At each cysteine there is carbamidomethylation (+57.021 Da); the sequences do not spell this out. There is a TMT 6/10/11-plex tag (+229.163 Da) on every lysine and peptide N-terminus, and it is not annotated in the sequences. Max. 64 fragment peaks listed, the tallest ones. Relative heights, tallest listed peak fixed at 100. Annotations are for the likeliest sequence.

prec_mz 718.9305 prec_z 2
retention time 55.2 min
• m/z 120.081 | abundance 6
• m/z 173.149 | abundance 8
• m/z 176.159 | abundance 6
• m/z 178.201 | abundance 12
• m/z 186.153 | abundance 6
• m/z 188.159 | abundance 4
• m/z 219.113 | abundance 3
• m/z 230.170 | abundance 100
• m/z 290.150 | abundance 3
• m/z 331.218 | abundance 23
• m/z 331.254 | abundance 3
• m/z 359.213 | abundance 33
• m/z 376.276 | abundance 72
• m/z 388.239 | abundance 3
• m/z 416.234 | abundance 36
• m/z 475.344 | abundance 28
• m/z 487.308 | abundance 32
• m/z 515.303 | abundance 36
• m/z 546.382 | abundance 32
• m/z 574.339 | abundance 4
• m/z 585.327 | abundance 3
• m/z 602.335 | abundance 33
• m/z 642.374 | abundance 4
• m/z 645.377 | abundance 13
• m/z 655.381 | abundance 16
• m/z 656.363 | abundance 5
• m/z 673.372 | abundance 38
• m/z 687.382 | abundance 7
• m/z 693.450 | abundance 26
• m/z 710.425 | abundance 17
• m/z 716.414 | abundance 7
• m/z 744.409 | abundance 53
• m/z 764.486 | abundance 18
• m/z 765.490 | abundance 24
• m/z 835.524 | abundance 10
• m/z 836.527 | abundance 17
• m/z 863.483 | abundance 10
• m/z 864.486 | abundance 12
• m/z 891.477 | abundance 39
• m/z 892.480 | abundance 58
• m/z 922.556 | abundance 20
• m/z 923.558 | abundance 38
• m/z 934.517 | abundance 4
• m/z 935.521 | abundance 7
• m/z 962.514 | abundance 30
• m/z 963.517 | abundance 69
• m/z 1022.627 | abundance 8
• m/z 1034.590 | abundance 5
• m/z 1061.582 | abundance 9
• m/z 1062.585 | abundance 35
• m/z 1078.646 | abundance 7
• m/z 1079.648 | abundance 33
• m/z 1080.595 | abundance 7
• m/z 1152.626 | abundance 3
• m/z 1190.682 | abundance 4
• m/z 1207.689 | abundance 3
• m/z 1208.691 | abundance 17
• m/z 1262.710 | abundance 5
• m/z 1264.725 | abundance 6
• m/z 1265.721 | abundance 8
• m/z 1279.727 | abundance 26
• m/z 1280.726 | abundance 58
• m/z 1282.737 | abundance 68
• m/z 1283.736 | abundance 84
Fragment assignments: 376.276 -> y1+, 475.344 -> y2+, 546.382 -> y3+, 693.450 -> y4+, 764.486 -> y5+, 835.524 -> y6+, 922.556 -> y7+, 1078.646 -> y9+, 359.213 -> b1+, 416.234 -> b2+, 515.303 -> b3+, 602.335 -> b4+, 673.372 -> b5+, 744.409 -> b6+, 891.477 -> b7+, 962.514 -> b8+, 1061.582 -> b9+, 331.218 -> a1+, 388.239 -> a2+, 487.308 -> a3+, 574.339 -> a4+, 645.377 -> a5+, 716.414 -> a6+, 863.483 -> a7+, 934.517 -> a8+, 219.113 -> int. AF, 290.150 -> int. AAF, 120.081 -> imm(F), 230.170 -> tag ion
Match: EGVSAAFAVK
Chance of being right: 99%
Next best: n/a
Molecular formula: C60[13C]8H111N13[15N]2O18; Monoisotopic mass: 1435.8441 Da; Precursor error: +1.7 ppm; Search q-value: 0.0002; From protein: eIF5-mimic protein 2 (Bzw1, Q9CQC6); Protein positions: 179-188; Organism: Mus musculus; Observed mass: 1435.846 Da; Stretches of unproven order: none

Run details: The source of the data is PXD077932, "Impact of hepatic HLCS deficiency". The sample was taken from Mus musculus. Experimental condition: run type: fraction series; material: liver; genotype: Hlcs floxed; time: 24 h fasted; tmt mix: eGFP-injected control and iCre-injected Hlcs liver knockout; fraction: 7. Protein digestion was performed with trypsin. Fragmentation was carried out by HCD, with Orbitrap Fusion Lumos as the instrument.